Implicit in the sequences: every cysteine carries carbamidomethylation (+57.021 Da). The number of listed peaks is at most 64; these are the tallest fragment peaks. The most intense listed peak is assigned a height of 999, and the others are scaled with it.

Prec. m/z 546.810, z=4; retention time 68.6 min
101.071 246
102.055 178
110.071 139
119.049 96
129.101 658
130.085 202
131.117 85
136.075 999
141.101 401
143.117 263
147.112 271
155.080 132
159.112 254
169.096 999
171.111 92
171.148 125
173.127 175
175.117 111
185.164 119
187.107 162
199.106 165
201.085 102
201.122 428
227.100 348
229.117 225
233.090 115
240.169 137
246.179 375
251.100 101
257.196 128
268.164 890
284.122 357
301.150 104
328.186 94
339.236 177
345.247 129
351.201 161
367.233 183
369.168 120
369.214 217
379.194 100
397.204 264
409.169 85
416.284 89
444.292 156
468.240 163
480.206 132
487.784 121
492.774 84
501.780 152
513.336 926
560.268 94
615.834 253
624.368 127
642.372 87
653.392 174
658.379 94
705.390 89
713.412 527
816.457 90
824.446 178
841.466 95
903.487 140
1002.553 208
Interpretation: KKPEGIYSVIDLQAEPAVVK - confident
PTMs: none
Calculated monoisotopic mass: 2183.2202 Da
Explained intensity: 83%
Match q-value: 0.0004
Protein's organism: Streptomyces coelicolor
Order not fixed by the main ion series: P3-I6, I10-D11
Explained peaks: 101.071: immonium Q | 102.055: immonium E | 129.101: b2^2 | 130.085: y1-NH3 | 136.075: immonium Y | 141.101: internal PA-CO | 143.117: internal GI-CO | 147.112: y1 | 159.112: internal SV-CO | 169.096: internal PA | 171.111: internal GI | 173.127: y3^2 | 187.107: internal SV | 199.106: internal PE-CO | 201.085: internal AE | 201.122: internal ID-CO | 227.100: internal PE | 229.117: internal ID | 233.090: internal YS-H2O | 240.169: b2-NH3 | 246.179: y2 | 251.100: internal YS | 257.196: b2 | 268.164: internal PAV | 284.122: internal PEG | 328.186: internal VID | 345.247: y3 | 367.233: internal PAVV | 397.204: internal PEGI | 416.284: y4 | 492.774: b9-H2O^2 | 501.780: b9^2 | 513.336: y5 | 560.268: internal PEGIY | 615.834: b11^2 | 624.368: y6-H2O | 642.372: y6 | 653.392: b6 | 713.412: y7 | 816.457: b7 | 824.446: y8-NH3 | 841.466: y8 | 903.487: b8 | 1002.553: b9

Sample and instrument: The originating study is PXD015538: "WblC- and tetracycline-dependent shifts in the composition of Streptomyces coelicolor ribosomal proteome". Sample from Streptomyces coelicolor A3(2). Experimental condition: strain: A3(2); material: 70S ribosome fraction; genotype: wblC deletion mutant; treatment: tetracycline; dose: 0.25 µg/ml; time: 2 h. Protein digestion was performed with trypsin. Instrument used: Q Exactive. Fragmentation used: HCD.